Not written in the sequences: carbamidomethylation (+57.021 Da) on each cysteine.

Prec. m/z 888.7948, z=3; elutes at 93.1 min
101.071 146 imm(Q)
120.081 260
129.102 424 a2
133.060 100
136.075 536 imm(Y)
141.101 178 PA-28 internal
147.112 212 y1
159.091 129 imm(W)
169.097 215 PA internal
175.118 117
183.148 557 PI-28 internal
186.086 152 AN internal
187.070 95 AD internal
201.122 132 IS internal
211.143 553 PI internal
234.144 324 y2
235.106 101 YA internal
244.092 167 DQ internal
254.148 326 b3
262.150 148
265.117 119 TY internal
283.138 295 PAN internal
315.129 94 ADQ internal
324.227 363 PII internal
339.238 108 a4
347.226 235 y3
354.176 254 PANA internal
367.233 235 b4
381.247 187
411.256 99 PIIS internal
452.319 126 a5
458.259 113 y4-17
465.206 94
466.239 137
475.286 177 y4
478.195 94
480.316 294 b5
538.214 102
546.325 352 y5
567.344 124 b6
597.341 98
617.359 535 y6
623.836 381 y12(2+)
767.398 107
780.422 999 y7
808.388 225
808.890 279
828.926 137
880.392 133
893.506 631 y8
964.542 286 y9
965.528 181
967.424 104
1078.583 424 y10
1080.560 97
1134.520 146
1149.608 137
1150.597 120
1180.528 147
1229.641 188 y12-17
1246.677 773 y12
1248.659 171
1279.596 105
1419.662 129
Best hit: GVPIISWSTYADQPANALYAAQISK
Est. probability: 99%
PTMs: none | Elemental formula: C122H186N30O37 | Theoretical neutral mass: 2663.3595 Da | Error: +1.1 ppm | Share of listed intensity explained: 76% | Backbone bonds with an ion: 15 of 24 | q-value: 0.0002 | Measured neutral mass: 2663.363 Da | Order taken from the database: G1-P3, W7-Q13, P14-A15

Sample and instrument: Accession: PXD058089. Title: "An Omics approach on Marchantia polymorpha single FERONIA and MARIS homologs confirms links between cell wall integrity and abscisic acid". The sample derives from Marchantia polymorpha. Sample details: run type: fraction series; material: thallus with rhizoids; pooled conditions: Tak-1, Tak-2, Mpfer-1, Mpmri-1; extract: strong cation exchange fractionation; fraction: SCX fraction 7. Proteins were subjected to digestion with trypsin. Fragmentation: HCD; instrument: Q Exactive Plus.